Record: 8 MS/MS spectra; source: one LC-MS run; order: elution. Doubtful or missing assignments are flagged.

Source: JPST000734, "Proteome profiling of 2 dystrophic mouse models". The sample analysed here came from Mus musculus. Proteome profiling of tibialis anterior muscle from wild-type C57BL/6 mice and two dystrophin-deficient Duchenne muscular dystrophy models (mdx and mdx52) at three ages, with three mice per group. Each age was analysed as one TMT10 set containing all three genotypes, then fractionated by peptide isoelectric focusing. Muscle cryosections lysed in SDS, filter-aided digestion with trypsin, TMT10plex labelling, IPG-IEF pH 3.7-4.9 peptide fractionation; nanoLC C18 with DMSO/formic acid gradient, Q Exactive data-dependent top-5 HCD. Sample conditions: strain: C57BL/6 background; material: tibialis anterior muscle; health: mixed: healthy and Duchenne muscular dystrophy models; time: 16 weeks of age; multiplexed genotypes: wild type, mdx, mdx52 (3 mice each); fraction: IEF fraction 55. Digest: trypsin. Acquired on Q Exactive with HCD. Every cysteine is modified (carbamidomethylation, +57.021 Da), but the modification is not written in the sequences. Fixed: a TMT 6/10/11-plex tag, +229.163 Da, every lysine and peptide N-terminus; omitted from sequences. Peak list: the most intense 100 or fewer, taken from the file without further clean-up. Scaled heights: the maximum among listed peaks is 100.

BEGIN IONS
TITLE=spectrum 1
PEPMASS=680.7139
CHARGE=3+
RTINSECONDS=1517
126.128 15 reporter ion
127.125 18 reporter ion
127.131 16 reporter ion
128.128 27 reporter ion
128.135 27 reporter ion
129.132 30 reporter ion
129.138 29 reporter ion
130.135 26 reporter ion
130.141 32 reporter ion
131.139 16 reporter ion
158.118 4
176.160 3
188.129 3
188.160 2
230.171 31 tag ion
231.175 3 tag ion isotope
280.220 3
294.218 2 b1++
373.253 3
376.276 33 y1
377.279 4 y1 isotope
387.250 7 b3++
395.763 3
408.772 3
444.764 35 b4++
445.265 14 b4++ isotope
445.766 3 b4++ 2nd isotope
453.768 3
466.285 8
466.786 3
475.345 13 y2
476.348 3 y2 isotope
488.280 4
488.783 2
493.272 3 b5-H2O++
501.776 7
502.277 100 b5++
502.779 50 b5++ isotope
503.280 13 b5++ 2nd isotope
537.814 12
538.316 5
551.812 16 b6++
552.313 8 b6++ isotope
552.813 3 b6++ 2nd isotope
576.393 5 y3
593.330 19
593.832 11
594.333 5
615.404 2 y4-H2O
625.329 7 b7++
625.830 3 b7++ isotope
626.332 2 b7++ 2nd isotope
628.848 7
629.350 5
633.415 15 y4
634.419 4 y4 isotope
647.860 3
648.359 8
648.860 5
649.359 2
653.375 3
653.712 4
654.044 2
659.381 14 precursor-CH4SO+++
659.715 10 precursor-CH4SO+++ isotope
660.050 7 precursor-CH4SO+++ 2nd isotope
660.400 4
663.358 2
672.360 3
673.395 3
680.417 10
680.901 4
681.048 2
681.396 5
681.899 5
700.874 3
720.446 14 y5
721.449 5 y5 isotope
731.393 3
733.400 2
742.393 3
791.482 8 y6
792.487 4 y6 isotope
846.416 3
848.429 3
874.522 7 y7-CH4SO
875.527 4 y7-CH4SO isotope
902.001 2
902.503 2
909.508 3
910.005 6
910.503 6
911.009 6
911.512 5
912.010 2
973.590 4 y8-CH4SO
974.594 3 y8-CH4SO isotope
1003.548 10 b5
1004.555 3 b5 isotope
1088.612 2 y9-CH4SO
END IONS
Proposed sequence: KGEDDVM[+15.9949]ASGTVK, very strong
Taxon: Mus musculus

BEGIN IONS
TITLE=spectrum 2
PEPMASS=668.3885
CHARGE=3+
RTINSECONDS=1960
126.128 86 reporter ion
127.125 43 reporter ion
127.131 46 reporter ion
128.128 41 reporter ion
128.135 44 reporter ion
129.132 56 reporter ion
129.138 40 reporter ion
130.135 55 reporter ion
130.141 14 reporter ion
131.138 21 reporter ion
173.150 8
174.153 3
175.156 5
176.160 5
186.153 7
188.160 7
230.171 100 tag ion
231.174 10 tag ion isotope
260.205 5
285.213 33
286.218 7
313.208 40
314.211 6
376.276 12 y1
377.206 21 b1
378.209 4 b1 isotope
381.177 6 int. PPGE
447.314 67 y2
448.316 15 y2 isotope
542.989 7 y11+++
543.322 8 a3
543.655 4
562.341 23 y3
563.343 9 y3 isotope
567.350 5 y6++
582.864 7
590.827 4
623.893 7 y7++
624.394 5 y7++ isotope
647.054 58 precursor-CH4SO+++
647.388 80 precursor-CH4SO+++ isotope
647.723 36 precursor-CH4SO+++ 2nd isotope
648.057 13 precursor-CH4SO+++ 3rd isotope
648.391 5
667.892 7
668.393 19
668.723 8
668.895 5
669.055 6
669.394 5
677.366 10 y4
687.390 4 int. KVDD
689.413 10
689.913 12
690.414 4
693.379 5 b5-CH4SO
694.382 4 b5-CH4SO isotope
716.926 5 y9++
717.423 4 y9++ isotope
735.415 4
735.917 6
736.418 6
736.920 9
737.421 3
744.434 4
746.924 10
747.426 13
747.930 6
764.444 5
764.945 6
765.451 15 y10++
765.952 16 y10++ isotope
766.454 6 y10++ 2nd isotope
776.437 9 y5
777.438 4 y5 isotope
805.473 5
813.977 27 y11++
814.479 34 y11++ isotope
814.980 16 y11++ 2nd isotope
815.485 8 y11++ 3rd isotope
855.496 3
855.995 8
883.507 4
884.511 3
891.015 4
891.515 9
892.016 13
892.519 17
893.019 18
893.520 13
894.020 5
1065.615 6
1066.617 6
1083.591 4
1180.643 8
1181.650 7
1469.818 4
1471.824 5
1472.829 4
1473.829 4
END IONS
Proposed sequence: M[+15.9949]PPGEIKVDDAK, very strong
Taxon: Mus musculus

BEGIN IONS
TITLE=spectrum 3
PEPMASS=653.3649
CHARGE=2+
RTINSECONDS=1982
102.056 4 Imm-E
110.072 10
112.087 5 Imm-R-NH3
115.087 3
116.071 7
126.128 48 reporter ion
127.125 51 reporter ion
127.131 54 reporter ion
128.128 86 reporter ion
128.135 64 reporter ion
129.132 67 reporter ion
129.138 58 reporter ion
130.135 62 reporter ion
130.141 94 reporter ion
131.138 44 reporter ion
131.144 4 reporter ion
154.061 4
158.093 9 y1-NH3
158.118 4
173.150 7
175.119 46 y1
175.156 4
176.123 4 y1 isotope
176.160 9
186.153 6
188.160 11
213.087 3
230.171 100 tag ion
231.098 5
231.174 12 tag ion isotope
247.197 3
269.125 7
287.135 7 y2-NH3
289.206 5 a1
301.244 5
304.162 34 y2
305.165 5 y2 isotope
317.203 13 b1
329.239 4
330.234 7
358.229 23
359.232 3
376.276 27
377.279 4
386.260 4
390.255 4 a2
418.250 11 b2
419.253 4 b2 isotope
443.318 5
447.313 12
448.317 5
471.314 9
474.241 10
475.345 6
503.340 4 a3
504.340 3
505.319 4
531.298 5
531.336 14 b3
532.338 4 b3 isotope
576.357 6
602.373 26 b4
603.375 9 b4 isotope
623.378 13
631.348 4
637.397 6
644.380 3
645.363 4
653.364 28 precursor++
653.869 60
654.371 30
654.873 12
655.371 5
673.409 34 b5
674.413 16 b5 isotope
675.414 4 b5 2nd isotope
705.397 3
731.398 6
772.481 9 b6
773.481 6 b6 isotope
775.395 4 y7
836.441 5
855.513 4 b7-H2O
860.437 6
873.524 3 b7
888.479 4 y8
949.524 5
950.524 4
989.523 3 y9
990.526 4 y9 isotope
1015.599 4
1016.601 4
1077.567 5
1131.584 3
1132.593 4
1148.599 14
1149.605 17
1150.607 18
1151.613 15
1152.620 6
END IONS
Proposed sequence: STLAAVTEER, very strong
Taxon: Mus musculus

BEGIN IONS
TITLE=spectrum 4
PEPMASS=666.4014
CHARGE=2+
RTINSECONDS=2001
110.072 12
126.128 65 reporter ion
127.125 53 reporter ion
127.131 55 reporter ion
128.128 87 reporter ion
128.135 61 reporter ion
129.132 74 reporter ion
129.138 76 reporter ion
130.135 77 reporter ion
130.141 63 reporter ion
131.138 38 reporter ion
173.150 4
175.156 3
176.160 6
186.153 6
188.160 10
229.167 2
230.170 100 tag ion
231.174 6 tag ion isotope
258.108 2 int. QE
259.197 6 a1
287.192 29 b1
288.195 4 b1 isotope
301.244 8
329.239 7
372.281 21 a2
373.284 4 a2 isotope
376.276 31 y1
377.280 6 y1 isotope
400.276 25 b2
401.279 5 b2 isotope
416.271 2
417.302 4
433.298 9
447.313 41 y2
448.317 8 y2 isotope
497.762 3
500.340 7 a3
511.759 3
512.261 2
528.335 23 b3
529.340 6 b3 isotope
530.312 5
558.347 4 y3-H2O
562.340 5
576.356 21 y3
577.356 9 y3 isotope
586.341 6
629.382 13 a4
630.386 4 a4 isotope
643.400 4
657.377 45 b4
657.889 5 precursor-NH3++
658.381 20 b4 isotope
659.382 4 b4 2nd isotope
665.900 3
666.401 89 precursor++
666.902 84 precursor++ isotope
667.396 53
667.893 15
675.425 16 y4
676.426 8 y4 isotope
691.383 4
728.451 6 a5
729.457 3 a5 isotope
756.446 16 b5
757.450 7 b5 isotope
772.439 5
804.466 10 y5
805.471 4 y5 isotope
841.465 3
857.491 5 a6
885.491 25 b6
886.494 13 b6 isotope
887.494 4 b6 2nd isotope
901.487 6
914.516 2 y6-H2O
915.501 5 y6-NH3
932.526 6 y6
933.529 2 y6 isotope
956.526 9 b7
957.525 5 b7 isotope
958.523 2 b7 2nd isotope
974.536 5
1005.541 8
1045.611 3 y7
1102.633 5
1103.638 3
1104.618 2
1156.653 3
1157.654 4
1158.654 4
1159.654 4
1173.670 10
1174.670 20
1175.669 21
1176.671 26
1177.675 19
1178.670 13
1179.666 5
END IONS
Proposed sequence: GLQEVEAK, very strong
Taxon: Mus musculus
Likely interfering peptide: VSNLEEGK [z=2] - 416.271 b2, 433.298 y2, 530.312 b3, 562.340 y3, 643.400 b4, 691.383 y4, 772.439 b5, 901.487 b6, 1005.541 y7

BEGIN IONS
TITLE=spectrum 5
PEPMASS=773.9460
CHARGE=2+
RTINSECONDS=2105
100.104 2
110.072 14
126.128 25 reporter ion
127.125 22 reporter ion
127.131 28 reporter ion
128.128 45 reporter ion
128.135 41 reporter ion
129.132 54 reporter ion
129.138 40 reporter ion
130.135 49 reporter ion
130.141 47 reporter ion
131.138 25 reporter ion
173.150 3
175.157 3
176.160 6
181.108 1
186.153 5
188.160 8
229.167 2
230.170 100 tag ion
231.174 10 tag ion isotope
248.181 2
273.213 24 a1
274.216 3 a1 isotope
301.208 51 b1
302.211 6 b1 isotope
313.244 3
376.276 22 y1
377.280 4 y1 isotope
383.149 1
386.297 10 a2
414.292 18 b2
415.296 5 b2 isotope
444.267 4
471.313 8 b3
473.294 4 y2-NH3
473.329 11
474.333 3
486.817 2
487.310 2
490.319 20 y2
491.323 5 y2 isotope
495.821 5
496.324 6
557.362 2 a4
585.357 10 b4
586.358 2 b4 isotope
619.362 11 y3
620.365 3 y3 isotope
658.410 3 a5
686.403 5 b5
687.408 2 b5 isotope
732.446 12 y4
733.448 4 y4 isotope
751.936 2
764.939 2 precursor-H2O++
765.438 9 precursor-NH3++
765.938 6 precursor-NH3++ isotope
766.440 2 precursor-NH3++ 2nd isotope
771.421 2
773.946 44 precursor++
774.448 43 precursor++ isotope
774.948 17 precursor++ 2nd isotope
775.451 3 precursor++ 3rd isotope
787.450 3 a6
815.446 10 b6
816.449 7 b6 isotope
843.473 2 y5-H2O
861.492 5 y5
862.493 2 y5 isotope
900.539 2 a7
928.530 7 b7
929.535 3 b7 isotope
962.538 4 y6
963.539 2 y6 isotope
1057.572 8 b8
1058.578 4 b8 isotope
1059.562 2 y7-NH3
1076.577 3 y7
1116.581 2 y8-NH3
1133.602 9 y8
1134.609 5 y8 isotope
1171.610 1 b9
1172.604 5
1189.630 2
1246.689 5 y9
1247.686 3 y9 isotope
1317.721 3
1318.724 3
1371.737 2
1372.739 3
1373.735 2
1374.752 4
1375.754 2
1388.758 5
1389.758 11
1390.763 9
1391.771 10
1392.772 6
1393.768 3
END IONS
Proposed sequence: AIGNTELENK, very strong

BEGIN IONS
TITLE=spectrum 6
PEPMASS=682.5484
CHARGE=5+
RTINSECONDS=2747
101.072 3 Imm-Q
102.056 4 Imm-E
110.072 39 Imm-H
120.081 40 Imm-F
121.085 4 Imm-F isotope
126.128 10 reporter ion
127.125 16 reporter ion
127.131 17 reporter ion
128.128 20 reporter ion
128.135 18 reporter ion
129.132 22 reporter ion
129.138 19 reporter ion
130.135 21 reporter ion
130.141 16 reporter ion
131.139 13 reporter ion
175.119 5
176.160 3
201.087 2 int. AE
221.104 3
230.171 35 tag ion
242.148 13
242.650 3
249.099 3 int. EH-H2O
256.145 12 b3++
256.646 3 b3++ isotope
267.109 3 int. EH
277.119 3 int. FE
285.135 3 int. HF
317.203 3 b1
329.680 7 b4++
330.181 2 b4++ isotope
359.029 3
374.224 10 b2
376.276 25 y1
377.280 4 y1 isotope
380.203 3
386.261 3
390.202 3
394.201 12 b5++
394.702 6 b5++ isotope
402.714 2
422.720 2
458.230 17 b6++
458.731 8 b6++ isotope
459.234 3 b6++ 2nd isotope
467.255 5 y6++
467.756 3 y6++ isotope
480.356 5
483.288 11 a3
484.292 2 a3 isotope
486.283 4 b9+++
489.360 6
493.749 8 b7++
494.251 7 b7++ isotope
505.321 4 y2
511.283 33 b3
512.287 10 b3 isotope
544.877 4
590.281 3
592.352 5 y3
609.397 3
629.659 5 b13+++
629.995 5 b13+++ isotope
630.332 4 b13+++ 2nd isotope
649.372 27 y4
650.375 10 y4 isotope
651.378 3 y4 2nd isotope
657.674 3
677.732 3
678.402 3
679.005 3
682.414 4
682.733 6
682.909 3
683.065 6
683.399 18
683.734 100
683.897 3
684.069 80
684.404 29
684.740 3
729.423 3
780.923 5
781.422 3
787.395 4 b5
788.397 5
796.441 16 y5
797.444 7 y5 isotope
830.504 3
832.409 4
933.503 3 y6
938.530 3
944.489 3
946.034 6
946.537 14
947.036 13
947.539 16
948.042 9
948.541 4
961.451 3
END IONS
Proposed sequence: SGHFEQAIKEGEDM[+15.9949]IAEEHFGSEK, very strong
Taxon: Mus musculus

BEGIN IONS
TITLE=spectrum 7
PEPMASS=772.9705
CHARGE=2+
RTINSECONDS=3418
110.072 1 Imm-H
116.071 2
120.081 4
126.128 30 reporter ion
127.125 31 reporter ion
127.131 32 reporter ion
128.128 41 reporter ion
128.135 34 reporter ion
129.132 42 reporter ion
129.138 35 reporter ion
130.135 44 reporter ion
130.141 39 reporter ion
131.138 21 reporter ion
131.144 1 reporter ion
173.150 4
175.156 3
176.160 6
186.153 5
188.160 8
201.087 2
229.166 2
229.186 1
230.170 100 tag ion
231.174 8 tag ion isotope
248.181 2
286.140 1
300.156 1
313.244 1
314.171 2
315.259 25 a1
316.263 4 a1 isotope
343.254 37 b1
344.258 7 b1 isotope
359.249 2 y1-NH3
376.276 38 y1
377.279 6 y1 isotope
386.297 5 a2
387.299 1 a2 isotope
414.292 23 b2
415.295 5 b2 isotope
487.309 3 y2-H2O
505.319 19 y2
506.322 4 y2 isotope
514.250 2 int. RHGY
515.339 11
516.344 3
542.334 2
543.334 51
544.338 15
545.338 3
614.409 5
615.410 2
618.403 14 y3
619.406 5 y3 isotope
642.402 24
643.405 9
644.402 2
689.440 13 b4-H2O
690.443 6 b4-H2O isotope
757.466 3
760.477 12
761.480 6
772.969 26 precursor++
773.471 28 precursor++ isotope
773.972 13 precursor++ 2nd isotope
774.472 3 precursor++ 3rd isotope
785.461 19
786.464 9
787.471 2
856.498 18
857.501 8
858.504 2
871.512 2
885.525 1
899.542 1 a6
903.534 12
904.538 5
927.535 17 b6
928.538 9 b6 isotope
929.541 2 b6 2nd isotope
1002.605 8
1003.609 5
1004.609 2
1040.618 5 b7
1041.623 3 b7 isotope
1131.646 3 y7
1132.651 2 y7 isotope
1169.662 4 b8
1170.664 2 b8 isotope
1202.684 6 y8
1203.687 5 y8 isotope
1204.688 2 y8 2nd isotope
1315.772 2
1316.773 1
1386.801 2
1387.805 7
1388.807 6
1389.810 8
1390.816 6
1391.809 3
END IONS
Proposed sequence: LARHGYLEK, weak; alternatively LARHGLYEK, very weak
The order of two neighbouring residues is in doubt.

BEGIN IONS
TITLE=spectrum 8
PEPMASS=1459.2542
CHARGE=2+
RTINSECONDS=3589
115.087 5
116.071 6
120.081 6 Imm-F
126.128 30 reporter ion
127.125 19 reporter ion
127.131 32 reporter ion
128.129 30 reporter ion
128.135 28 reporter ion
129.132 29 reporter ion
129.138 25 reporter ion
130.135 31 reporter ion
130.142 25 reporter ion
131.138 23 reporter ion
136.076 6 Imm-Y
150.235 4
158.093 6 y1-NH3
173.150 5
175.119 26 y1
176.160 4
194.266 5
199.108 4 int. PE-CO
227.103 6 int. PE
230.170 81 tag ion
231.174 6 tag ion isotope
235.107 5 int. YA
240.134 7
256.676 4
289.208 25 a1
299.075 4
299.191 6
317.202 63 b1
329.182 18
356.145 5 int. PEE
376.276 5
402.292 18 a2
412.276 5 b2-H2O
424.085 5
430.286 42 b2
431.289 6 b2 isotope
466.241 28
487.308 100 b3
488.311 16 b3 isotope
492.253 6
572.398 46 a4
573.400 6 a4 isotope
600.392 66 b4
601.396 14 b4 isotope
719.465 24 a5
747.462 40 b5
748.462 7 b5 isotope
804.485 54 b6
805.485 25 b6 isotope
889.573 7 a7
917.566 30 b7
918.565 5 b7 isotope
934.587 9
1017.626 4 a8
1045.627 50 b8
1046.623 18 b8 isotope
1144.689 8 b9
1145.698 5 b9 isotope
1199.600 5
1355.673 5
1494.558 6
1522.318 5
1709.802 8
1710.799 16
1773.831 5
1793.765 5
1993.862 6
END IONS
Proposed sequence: SLGLFGIQVPEEYGGLGLSNTM[+15.9949]YAR, strong
Taxon: Mus musculus